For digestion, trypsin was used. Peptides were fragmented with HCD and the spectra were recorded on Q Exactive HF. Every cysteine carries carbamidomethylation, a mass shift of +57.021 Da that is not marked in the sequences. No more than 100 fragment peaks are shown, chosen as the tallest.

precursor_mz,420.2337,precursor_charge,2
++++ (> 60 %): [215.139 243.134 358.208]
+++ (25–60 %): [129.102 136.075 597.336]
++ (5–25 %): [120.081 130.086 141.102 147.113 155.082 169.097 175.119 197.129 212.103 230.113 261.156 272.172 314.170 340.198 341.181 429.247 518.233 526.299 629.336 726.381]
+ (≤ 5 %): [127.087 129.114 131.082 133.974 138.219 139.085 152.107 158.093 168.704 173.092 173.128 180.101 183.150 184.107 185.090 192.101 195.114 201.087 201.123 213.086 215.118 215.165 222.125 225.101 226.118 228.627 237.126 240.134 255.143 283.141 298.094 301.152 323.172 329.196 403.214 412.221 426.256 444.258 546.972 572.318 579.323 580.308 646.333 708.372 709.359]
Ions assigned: 147.113 [y1], 261.156 [y2], 358.208 [y3], 429.247 [y4], 526.299 [y5], 597.336 [y6], 726.381 [y7], 243.134 [b2], 314.170 [b3], 129.102 [y1-18], 130.086 [y1-17], 340.198 [y3-18], 341.181 [y3-17], 412.221 [y4-17], 255.143 [y5-17^2], 580.308 [y6-17], 708.372 [y7-18], 709.359 [y7-17], 215.139 [a2], 141.102 [int. AP-28], 169.097 [int. AP], 173.092 [int. EA-28], 184.107 [int. PN-28], 201.087 [int. EA], 212.103 [int. PN], 240.134 [int. APA], 283.141 [int. APN]
Interpretation: LEAPAPNK [99%]
Calculated mass: 838.4549 Da
Precursor mass error: -2.4 ppm
Intensity explained: 76%
Bonds covered: 7 of 7
Observed mass: 838.453 Da